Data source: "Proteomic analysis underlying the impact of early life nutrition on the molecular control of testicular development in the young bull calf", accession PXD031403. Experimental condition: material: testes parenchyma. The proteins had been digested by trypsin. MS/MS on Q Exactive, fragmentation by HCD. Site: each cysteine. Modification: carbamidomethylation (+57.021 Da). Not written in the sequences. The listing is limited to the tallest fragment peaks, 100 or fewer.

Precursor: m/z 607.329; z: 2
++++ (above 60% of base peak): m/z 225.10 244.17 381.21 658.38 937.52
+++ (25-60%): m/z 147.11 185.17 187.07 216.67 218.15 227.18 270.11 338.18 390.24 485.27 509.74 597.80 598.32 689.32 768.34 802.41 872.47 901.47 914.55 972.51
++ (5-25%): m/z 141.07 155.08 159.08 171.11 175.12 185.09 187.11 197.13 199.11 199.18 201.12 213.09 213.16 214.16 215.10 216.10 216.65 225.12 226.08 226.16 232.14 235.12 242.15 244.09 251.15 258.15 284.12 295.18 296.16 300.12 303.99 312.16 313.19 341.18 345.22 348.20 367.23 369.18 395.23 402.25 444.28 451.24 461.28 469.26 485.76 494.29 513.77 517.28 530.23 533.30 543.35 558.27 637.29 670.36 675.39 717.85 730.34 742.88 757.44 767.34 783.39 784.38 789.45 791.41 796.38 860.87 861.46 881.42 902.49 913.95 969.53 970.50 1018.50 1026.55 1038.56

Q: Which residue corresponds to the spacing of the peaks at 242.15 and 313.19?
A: The match is alanine (A): gap 71.04, residue mass 71.04.

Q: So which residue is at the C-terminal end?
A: Arginine (R).

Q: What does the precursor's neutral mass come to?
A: 1212.643 Da, which is the difference m/z − 1.00728 multiplied by 2.

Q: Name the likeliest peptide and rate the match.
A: QLAVIGDDINR (99%)

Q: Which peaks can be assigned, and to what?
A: 175.12: y1, 402.25: y3, 517.28: y4, 689.32: y6, 802.41: y7, 901.47: y8, 451.24: y8^2, 972.51: y9, 242.15: b2, 313.19: b3, 225.12: b2-17, 295.18: b3-18, 296.16: b3-17, 395.23: b4-17, 214.16: a2, 598.32: prec-18^2
Likely interfering peptide: GEGPDVDVSLPK [z=2] - 147.11: y1, 187.07: b2, 244.09: b3, 244.17: y2, 444.28: y4, 543.35: y5, 658.38: y6, 757.44: y7, 872.47: y8, 1026.55: y10